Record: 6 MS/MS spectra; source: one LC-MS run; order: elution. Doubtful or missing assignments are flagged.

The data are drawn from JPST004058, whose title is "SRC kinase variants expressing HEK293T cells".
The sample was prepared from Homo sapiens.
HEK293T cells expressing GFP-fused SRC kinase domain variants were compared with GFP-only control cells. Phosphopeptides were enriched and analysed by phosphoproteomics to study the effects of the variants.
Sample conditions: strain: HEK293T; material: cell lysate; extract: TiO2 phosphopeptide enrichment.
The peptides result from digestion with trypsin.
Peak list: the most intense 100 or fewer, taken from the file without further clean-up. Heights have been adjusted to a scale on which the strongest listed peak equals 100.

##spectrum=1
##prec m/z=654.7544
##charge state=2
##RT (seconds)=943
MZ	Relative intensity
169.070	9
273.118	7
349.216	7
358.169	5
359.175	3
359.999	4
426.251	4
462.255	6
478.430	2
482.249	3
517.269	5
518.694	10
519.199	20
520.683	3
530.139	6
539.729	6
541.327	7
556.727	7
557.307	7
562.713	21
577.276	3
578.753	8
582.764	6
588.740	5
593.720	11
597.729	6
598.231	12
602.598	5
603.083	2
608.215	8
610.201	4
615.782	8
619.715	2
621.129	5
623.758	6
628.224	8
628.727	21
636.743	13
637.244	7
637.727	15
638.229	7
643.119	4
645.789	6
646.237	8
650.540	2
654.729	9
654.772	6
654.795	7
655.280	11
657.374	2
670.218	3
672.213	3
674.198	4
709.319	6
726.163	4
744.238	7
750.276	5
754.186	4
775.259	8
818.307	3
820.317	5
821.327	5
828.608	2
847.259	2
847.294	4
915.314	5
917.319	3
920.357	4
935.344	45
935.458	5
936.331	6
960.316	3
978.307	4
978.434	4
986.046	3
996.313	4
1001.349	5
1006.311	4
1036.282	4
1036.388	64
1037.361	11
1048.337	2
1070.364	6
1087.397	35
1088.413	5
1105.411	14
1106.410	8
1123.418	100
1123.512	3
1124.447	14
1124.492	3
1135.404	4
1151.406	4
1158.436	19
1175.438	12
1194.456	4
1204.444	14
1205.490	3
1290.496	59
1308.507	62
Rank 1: NASKPS(ph)S(ph)STNR (25%) or NASKPS(ph)SS(ph)TNR (15%) or NASKPS(ph)SST(ph)NR (10%) or NASKPSS(ph)S(ph)TNR (5%) or something else (45%)
The doubt is over which residue is modified.
Measured neutral mass: 1307.494 Da
Annotated peaks, assuming the first: b3 = 273.118; y8²⁺ = 518.694; y10²⁺ = 597.729; precursor-NH3²⁺ = 646.237; y8 = 1036.388; y9-H2O = 1105.411; y9-H2O iso1 = 1106.410; y9 = 1123.418; y10 = 1194.456

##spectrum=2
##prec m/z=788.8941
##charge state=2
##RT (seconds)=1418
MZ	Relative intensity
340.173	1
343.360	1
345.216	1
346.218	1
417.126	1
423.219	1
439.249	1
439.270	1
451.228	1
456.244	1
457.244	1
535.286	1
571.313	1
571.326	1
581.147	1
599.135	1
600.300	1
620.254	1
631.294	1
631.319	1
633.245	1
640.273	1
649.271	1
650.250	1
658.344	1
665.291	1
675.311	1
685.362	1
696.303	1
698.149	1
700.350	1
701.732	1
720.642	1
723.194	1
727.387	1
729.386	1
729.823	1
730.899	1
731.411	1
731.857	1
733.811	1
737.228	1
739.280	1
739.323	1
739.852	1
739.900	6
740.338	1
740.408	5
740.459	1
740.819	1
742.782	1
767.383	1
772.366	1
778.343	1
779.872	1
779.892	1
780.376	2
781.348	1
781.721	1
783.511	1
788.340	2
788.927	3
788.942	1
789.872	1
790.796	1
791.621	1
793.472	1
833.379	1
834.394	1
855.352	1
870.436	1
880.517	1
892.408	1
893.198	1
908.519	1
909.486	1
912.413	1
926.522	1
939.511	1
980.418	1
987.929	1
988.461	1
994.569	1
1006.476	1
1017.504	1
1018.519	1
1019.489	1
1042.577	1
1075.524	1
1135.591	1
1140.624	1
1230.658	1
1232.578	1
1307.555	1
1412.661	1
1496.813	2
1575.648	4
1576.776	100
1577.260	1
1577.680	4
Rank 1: RNSVTPLAS(ph)PEPTK (25%) or RNSVT(ph)PLASPEPTK (25%) or RNS(ph)VTPLASPEPTK (10%) or something else (40%)
The doubt is over which residue is modified.
Measured neutral mass: 1575.774 Da
Annotated peaks, assuming the first: b3-H2O = 340.173; y3 = 345.216; y3 iso1 = 346.218; b4-H2O = 439.249; y4-H2O = 456.244; b4 = 457.244; y5 = 571.313; precursor-H3PO4²⁺ = 739.900; precursor-H3PO4²⁺ iso1 = 740.408; precursor-H2O²⁺ = 779.892; precursor-NH3²⁺ = 780.376; b9-H2O = 988.461; b9 = 1006.476; y9 = 1019.489; b11 = 1232.578; b13-H2O = 1412.661; precursor = 1576.776

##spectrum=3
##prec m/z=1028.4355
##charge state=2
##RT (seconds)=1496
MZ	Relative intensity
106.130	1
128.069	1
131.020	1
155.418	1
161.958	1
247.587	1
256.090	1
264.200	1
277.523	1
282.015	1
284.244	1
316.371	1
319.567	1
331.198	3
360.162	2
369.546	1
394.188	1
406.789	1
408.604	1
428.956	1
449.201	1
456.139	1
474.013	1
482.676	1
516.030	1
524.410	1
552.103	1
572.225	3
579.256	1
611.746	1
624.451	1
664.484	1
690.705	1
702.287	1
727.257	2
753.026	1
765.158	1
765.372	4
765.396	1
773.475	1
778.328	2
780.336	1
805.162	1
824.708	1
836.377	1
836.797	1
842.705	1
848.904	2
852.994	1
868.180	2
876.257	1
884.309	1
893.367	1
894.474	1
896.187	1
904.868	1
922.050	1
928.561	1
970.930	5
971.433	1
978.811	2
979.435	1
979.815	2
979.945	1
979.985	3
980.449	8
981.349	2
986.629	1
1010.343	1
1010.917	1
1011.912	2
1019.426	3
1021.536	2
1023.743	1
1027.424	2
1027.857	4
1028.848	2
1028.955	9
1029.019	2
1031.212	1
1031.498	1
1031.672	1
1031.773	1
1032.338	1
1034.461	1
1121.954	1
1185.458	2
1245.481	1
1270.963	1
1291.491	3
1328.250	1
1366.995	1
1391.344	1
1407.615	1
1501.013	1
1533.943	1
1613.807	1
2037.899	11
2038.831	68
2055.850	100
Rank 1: QTETEMLY(ph)GSAPRT(ph)PSK (50%) or something else (50%)
Measured neutral mass: 2054.856 Da
Annotated peaks: y3 = 331.198; b5-NH3 = 572.225; b6-H2O = 702.287; y6 = 765.372; y15-H2O²⁺ = 904.868; precursor-H3PO4²⁺ = 979.435; precursor-H3PO4²⁺ iso1 = 979.945; y9 = 980.449; precursor-H2O²⁺ = 1019.426; b11 = 1291.491; precursor = 2055.850

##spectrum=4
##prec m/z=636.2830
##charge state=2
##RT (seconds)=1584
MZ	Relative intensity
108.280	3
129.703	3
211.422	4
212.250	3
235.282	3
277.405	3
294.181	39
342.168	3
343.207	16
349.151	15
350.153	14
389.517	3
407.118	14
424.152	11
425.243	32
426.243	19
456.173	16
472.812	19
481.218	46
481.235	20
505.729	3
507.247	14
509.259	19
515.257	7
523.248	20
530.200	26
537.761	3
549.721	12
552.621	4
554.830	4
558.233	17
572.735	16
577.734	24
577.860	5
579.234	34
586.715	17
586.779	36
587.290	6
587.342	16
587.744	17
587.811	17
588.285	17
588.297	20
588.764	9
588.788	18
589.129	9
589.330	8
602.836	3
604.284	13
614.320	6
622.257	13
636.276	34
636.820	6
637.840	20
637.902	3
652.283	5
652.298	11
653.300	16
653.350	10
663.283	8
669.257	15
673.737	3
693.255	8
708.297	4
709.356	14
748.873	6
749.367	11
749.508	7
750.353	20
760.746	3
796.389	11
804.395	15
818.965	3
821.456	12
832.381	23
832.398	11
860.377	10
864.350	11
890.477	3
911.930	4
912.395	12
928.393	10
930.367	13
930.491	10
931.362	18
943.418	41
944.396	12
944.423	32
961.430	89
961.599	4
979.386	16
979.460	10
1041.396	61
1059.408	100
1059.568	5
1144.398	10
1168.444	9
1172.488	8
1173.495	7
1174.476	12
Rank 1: VIET(ph)PENDFK (99%)
Error: +2.5 ppm; Bonds covered: 6 of 9; From protein: Nuclear speckle splicing regulatory protein 1 (NSRP1, Q9H0G5); Protein's organism: Homo sapiens; Measured neutral mass: 1270.551 Da; Residues whose order the peaks leave open: T4-P5, N7-D8, F9-K10
Annotated peaks: y2 = 294.181; b4-H3PO4 = 425.243; b4-H3PO4 iso1 = 426.243; int(PEND) = 456.173; y8-H3PO4²⁺ = 481.218; y4 = 523.248; y8²⁺ = 530.200; y9-H3PO4²⁺ = 537.761; y9-H2O²⁺ = 577.734; precursor-H3PO4²⁺ = 587.290; y5 = 652.298; y7-H3PO4 = 832.381; y7 = 930.367; y8-H3PO4 = 961.430; y8-H2O = 1041.396; y8 = 1059.408; y9 = 1172.488; y9 iso1 = 1173.495

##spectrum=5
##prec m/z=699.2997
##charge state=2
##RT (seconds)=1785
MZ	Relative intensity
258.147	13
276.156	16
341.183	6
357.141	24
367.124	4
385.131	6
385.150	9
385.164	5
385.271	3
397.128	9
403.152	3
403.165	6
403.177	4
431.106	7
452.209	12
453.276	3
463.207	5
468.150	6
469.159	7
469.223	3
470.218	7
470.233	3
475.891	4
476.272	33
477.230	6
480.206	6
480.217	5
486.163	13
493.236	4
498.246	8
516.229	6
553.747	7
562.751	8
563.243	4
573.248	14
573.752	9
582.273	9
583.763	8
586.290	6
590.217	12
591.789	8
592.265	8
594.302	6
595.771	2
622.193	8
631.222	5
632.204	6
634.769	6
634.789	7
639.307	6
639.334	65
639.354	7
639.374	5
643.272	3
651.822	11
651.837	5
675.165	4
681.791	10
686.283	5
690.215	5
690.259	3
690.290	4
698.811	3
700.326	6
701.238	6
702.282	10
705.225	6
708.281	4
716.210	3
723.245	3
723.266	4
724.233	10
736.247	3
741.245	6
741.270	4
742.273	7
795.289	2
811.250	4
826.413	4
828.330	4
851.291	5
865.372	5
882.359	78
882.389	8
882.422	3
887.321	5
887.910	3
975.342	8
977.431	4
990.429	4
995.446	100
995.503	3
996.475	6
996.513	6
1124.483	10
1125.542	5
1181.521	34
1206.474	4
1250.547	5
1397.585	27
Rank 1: ESGELY(ph)YSIEK (99%)
Error: +3.5 ppm; Bonds covered: 8 of 10; From protein: TP53-binding protein 1 (TP53BP1, Q12888); Protein's organism: Homo sapiens; Measured neutral mass: 1396.585 Da; Residues whose order the peaks leave open: S8-I9, E10-K11
Annotated peaks: y2-H2O = 258.147; y2 = 276.156; b4-H2O = 385.131; b4 = 403.152; int(ELY(ph)-H2O) = 468.150; y4 = 476.272; int(ELY(ph)) = 486.163; b5 = 516.229; y8-H2O²⁺ = 553.747; y8²⁺ = 562.751; y10²⁺ = 634.769; y5 = 639.334; precursor-H2O²⁺ = 690.290; b6-H2O = 741.245; y6 = 882.359; y7-H2O = 977.431; y7 = 995.446; y8 = 1124.483; y9 = 1181.521; y10-H2O = 1250.547; precursor = 1397.585

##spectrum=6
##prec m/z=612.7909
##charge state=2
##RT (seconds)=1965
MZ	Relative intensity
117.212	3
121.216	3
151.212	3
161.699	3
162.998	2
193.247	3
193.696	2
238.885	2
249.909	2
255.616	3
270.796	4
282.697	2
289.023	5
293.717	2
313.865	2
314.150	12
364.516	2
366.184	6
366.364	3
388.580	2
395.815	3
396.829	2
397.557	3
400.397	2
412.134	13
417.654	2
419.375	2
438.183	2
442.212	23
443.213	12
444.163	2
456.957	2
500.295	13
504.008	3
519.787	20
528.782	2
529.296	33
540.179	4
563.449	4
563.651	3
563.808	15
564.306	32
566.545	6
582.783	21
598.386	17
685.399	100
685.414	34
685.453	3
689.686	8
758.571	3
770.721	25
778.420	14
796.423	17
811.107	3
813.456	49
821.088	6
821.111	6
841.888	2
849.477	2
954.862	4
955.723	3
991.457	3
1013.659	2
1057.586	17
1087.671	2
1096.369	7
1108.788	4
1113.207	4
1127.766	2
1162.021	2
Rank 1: S(ph)PFQPGVLGSR (80%) or something else (20%)
Measured neutral mass: 1223.567 Da
Annotated peaks: b3-H3PO4 = 314.150; b3 = 412.134; b4-H3PO4 = 442.212; b4-H3PO4 iso1 = 443.213; y10²⁺ = 529.296; b4 = 540.179; precursor-H3PO4²⁺ = 563.808; y7 = 685.399; y8-NH3 = 796.423; y8 = 813.456; y10 = 1057.586